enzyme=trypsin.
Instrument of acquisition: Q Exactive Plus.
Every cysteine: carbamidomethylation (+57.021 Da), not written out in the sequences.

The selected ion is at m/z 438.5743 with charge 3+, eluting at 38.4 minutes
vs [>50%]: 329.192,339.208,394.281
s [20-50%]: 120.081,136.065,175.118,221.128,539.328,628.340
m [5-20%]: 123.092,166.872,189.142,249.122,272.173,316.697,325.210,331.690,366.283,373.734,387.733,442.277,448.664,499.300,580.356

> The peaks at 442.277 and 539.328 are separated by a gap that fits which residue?
The peaks are 97.051 apart, matching proline (P) with residue mass 97.053.

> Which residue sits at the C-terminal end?
Arginine, symbol R.

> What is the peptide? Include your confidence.
LLRQS[Phospho]PPLPGR
Estimated confidence: 0.90
Not ruled out: none in contention

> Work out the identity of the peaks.
ion	m/z
y1	175.118
y3	329.192
b6-98^2	339.208
b7-98^2	387.733
y4	442.277
y5	539.328
b5-98	580.356

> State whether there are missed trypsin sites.
1: after R3.